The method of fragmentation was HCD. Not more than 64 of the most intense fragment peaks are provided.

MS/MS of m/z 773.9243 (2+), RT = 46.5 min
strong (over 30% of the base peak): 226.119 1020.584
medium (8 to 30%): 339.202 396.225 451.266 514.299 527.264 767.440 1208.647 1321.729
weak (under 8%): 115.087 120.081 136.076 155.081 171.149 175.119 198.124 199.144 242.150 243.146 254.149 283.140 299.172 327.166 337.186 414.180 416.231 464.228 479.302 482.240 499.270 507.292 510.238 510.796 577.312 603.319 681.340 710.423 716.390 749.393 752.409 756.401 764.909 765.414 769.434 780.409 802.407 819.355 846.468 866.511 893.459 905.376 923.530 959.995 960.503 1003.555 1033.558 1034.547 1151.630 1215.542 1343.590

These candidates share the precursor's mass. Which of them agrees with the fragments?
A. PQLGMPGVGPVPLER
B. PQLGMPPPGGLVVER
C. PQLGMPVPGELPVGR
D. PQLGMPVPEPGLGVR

A
Number of matched b and y ions: 18 for A, 11 for B, 11 for C and 11 for D.

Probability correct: 0.99
Fragment ions: 175.119 y1, 514.299 y4, 710.423 y6, 767.440 y7, 866.511 y8, 923.530 y9, 1020.584 y10, 510.796 y10^2, 1151.630 y11, 1208.647 y12, 1321.729 y13, 226.119 b2, 339.202 b3, 396.225 b4, 527.264 b5, 681.340 b7, 780.409 b8, 1033.558 b11, 1003.555 y10-NH3, 716.390 y14-H2O^2, 510.238 b5-NH3, 198.124 a2, 499.270 a5, 752.409 a8, 765.414 precursor-NH3^2, 155.081 PG internal, 242.150 QL internal, 254.149 PGV internal, 299.172 QLG internal, 507.292 PGVGPV internal